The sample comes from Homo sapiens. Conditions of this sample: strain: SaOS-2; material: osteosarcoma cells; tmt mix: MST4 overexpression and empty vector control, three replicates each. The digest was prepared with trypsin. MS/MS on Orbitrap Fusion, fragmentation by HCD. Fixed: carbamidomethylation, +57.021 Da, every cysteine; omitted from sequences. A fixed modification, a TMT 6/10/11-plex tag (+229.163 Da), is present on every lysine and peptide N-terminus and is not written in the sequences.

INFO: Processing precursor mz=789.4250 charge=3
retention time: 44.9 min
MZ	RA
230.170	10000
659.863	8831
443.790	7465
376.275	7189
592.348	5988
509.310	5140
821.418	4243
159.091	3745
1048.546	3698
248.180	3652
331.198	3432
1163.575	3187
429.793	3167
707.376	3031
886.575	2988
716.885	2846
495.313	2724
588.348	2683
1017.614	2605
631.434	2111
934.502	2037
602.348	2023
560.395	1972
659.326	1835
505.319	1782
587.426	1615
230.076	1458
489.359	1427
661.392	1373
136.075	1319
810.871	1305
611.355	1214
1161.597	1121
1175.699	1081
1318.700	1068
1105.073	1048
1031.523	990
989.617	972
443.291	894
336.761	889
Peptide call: KLGEMWN[Deamidated]NLNDSEK (prob. 0.99)
Modifications: deamidation on N7
Monoisotopic mass: 2365.2556 Da
Cleavages seen: 11 of 13
From protein: High mobility group protein B3 (HMGB3, O15347)
Protein positions: 126-139
Taxon: Homo sapiens
Observed mass: 2365.253 Da
Marked peaks: 230.170 = intact tag | 659.863 = b7(2+) | 443.790 = b4(2+) | 376.275 = y1 | 592.348 = y3 | 509.310 = b5(2+) | 821.418 = y5 | 159.091 = immonium W | 1048.546 = y7 | 1163.575 = y8 | 707.376 = y4 | 886.575 = b4 | 716.885 = b8(2+) | 1017.614 = b5 | 934.502 = y6 | 602.348 = b6(2+) | 505.319 = y2 | 587.426 = b1 | 230.076 = N[Deamidated]N internal | 1031.523 = y7-17 | 989.617 = a5